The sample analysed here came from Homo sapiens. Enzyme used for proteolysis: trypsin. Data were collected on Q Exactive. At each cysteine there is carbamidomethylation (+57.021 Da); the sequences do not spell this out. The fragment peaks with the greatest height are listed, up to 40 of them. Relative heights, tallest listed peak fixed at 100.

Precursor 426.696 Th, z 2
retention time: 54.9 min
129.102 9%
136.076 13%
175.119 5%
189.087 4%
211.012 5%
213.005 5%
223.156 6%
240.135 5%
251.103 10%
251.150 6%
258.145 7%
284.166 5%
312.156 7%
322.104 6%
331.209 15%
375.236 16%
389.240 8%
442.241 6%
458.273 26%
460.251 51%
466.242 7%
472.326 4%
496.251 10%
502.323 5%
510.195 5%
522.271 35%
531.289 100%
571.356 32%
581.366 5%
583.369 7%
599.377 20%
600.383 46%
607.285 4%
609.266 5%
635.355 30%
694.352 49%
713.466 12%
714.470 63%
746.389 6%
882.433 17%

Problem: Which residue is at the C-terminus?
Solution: R, that is, arginine.

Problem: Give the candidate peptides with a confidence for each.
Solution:
1. (+43.01)-DYAEVGR, 85%

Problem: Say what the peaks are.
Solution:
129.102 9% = ?
136.076 13% = imm(Y)
175.119 5% = y1
189.087 4% = ?
211.012 5% = ?
213.005 5% = ?
223.156 6% = ?
240.135 5% = ?
251.103 10% = ?
251.150 6% = ?
258.145 7% = ?
284.166 5% = ?
312.156 7% = ?
322.104 6% = b2
331.209 15% = y3
375.236 16% = ?
389.240 8% = ?
442.241 6% = y4-H2O
458.273 26% = ?
460.251 51% = y4
466.242 7% = ?
472.326 4% = ?
496.251 10% = ?
502.323 5% = ?
510.195 5% = ?
522.271 35% = ?
531.289 100% = y5
571.356 32% = ?
581.366 5% = ?
583.369 7% = ?
599.377 20% = ?
600.383 46% = ?
607.285 4% = ?
609.266 5% = ?
635.355 30% = ?
694.352 49% = y6
713.466 12% = ?
714.470 63% = ?
746.389 6% = ?
882.433 17% = ?